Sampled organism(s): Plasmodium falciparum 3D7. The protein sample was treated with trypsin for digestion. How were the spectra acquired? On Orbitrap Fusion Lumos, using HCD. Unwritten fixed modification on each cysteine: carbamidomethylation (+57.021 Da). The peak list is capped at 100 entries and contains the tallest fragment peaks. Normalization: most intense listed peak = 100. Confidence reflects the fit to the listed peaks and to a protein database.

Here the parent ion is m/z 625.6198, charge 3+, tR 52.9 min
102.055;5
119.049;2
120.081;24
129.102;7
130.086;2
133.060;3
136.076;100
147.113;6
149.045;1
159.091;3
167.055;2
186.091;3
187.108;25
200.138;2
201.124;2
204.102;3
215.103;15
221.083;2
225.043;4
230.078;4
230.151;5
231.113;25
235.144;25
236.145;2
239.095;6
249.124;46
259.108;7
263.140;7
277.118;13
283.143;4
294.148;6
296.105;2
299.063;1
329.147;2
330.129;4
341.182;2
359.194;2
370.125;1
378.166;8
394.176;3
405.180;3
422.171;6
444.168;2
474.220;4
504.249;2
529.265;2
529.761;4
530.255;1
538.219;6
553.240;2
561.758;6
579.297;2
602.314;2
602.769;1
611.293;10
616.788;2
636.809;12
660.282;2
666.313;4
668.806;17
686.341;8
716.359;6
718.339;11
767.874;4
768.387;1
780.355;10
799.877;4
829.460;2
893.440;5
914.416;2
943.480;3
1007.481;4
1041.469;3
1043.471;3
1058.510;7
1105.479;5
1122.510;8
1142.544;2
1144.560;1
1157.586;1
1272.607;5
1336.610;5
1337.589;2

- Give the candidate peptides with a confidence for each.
  EFYVDVDNLNKDEM[+15.9949]K (very strong, 99%)

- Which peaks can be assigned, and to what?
  * 102.055 = a1+
* 120.081 = imm. F
* 129.102 = y1-H2O+
* 130.086 = y1-NH3+
* 136.076 = imm. Y
* 147.113 = y1+
* 187.108 = int VD-CO
* 215.103 = int VD
* 230.078 = int DN
* 230.151 = y2-CH4SO+
* 235.144 = int YV-CO
* 236.145 = int YV-CO isotope
* 249.124 = a2+
* 259.108 = b2-H2O+
* 263.140 = int YV
* 277.118 = b2+
* 294.148 = y2+
* 329.147 = int VDN
* 330.129 = int DVD
* 359.194 = y3-CH4SO+
* 378.166 = int YVD
* 405.180 = y3-H2O+
* 422.171 = b3-H2O+
* 474.220 = y4-CH4SO+
* 504.249 = y8++
* 529.761 = y9-CH4SO++
* 538.219 = y4+
* 553.240 = y9-NH3++
* 561.758 = y9++
* 579.297 = y10-CH4SO++
* 602.314 = y5-CH4SO+
* 611.293 = y10++
* 636.809 = y11-CH4SO++
* 666.313 = y5+
* 668.806 = y11++
* 686.341 = y12-CH4SO++
* 716.359 = y6-CH4SO+
* 718.339 = y12++
* 767.874 = y13-CH4SO++
* 780.355 = y6+
* 799.877 = y13++
* 893.440 = y7+
* 943.480 = y8-CH4SO+
* 1007.481 = y8+
* 1058.510 = y9-CH4SO+
* 1105.479 = y9-NH3+
* 1122.510 = y9+
* 1157.586 = y10-CH4SO+
* 1272.607 = y11-CH4SO+
* 1336.610 = y11+

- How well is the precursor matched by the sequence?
  Calculation gives m/z 625.6207, hence an error of -1.5 ppm.

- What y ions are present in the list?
  y1, y2, y4, y5, y6, y7, y8, y9, y10, y11, y12 and y13.

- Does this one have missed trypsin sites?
  1 in total, after K11.

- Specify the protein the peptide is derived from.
  Merozoite surface protein MSA180 (PF3D7_1014100, Q8IJQ4), residues 111 to 125.